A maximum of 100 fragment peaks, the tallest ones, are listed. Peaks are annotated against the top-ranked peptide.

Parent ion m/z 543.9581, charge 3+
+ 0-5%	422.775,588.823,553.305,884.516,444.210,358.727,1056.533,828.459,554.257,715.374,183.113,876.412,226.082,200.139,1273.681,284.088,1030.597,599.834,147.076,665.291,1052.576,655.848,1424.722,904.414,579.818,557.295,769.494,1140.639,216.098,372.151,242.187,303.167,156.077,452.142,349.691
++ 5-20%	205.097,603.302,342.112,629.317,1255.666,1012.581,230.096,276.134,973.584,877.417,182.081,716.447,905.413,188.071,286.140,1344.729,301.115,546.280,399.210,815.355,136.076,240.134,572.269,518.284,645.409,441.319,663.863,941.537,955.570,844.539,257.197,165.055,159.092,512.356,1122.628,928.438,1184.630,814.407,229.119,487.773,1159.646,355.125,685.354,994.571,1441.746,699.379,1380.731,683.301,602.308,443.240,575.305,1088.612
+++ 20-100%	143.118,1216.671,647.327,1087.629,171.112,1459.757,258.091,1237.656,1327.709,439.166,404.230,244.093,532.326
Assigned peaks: a2 143.118, imm(W) 159.092, b2 171.112, y1 205.097, GAD internal 244.093, y2 276.134, b3 286.140, DQG internal 301.115, y6(2+) 358.727, DQGA internal 372.151, y3 404.230, y7(2+) 422.775, KAIK internal 441.319, ADEK internal 444.210, y4 532.326, y11-H2O(2+) 599.834, y5 645.409, y12-H2O(2+) 663.863, y6 716.447, y7 844.539, y8-H2O 955.570, y8 973.584, y9 1088.612, y10 1159.646, y11 1216.671, y12-NH3 1327.709, y12 1344.729, y13-H2O 1441.746, y13 1459.757
Proposed sequence: GLDQGADEKAIKKAW (confidence 0.99)
Calculated mass: 1628.8522 Da
Mass error: +0.2 ppm
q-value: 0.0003
Protein: J domain-containing protein (dnj-29, Q9U1V9)
Residues: 113-127
Taxon: Caenorhabditis elegans
Order not fixed by the main ion series: G1-L2

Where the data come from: This sample is of Caenorhabditis elegans origin. Recorded for this sample: strain: syp-4::ha(ie29); gfp::cosa-1(meIs8); genotype: HA-tagged SYP-4, GFP-tagged COSA-1; material: meiotic nuclei from germline; time: young adult (48 hours after L1); medium: peptone-enriched nematode growth medium with E. coli OP50; treatment: bait: anti-HA antibody (SYP-4::HA); extract: anti-HA immunoprecipitation, in-gel digestion. Peptides were produced with chymotrypsin as the protease.